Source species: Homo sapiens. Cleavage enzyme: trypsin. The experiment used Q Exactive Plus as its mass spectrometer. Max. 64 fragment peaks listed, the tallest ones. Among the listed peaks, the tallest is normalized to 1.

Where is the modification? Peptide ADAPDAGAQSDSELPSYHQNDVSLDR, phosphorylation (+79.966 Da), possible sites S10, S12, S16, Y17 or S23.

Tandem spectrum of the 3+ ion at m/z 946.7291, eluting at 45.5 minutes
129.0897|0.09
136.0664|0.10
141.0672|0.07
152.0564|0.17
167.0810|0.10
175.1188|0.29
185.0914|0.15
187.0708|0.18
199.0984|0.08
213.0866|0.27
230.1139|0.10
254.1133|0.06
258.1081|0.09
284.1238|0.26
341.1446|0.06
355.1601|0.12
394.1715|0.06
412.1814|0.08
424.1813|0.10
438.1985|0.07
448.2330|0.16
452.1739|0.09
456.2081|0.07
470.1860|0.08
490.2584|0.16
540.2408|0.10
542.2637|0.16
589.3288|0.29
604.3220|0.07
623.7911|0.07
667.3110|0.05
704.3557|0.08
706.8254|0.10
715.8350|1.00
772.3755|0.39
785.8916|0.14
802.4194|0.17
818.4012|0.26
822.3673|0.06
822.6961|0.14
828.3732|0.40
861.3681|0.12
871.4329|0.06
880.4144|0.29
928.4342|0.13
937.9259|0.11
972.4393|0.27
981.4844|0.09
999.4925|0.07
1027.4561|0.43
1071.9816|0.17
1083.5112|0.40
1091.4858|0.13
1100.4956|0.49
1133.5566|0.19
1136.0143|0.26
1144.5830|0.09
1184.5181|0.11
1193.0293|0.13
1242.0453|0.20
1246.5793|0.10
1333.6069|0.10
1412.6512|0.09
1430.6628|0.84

Supporting ion data: y15++ at 880.4144 and y16++ at 937.9259. Fit: S10, not S12. y12++ at 715.8350, y13++ at 772.3755 and y12 at 1430.6628 can be explained by S10 but not by S16. Compatible with y12++ at 715.8350, y13++ at 772.3755 and y12 at 1430.6628: S10. Not compatible: Y17. The site turns out to be S10: ADAPDAGAQS[Phospho]DSELPSYHQNDVSLDR.

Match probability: 99%
What each peak is:
167.0810 → internal PS-H2O
175.1188 → y1
185.0914 → internal PS
187.0708 → b2
213.0866 → internal PD
230.1139 → a3
258.1081 → b3
284.1238 → internal DAP
341.1446 → internal PDAG
355.1601 → b4
412.1814 → internal PDAGA
452.1739 → b5-H2O
470.1860 → b5
490.2584 → y4
540.2408 → internal PDAGAQ
542.2637 → y9++
589.3288 → y5
623.7911 → y10++
667.3110 → y11++
704.3557 → y6
706.8254 → y12-H2O++
715.8350 → y12++
772.3755 → y13++
818.4012 → y7
880.4144 → y15++
937.9259 → y16++
972.4393 → y17-H3PO4++
1071.9816 → y19-H3PO4++
1083.5112 → y9
1100.4956 → y20-H3PO4++
1136.0143 → y21-H3PO4++
1242.0453 → y23-H3PO4++
1246.5793 → y10
1333.6069 → y11
1412.6512 → y12-H2O
1430.6628 → y12